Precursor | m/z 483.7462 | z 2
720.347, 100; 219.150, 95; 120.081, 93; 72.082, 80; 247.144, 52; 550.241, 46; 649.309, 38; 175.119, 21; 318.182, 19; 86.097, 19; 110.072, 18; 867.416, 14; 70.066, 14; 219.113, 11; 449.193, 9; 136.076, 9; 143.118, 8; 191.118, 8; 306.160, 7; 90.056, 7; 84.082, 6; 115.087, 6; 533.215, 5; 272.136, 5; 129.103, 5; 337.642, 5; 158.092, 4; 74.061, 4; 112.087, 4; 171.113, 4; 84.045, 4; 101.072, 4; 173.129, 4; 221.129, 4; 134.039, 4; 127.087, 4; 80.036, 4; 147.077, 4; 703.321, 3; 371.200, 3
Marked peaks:
mz,ion
175.119,y1 +R
449.193,y3 +C(+57.02)N
550.241,y4 +T
649.309,y5 +V
720.347,y6 +A
867.416,y7 +F
247.144,b2 +VF
318.182,b3 +A
158.092,y1-NH3
272.136,y2-NH3
533.215,y4-NH3
703.321,y6-NH3
219.150,a2
143.118,AV-CO internal
171.113,AV internal
191.118,FA-CO internal
219.113,FA internal
72.082,Imm-V
74.061,Imm-T
112.087,Imm-R-NH3
120.081,Imm-F
Proposed sequence: VFAVTC(+57.02)NR - very strong, 99%
Elemental formula: C41H67N13O12S | Theoretical neutral mass: 965.4753 Da | Precursor mass error: +2.6 ppm | Matched intensity: 83% | Bonds covered: 6 of 7 | From protein: Putative N-carbamoyl-D-amino acid hydrolase (NITINOP_3272, A0A0S4L0R6) | Residues: 186-193 | Observed mass: 965.478 Da

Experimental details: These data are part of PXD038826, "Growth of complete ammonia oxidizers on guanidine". In terms of species, the sample is from Candidatus Nitrospira inopinata. The protease here was trypsin. The fragmentation method was HCD, and the measurements were made on Q Exactive HF.